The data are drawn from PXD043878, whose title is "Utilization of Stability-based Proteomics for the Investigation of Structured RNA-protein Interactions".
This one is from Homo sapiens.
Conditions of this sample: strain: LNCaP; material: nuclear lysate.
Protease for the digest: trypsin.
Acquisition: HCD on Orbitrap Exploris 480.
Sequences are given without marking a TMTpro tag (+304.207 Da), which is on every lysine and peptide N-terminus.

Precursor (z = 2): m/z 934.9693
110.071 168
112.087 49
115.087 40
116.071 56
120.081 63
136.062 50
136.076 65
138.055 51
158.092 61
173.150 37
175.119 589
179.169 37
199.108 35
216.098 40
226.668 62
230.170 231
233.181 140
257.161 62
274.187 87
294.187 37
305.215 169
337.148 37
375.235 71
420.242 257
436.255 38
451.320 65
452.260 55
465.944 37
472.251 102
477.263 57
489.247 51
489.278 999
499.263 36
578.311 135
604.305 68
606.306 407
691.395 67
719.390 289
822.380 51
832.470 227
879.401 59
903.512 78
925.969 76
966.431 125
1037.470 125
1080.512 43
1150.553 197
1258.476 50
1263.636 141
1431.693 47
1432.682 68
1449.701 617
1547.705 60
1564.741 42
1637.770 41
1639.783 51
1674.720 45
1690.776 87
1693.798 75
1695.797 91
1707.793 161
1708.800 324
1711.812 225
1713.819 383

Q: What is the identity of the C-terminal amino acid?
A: Residue: arginine (R).

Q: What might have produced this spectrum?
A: DGEILASGSMDNTVR
Probability: 99%
Alternatives: none

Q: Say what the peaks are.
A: 112.087 = immonium R-NH3, 158.092 = y1-NH3, 175.119 = y1, 216.098 = internal-NT, 257.161 = y2-NH3, 274.187 = y2, 305.215 = whole tag, 375.235 = y3, 420.242 = b1, 472.251 = y4-NH3, 477.263 = b2, 489.278 = y4, 578.311 = a3, 604.305 = y5, 606.306 = b3, 691.395 = a4, 719.390 = b4, 822.380 = y7, 832.470 = b5, 879.401 = y8, 903.512 = b6, 925.969 = precursor-H2O^2, 966.431 = y9, 1037.470 = y10, 1150.553 = y11, 1263.636 = y12, 1431.693 = y14-H2O, 1432.682 = y14-NH3, 1449.701 = y14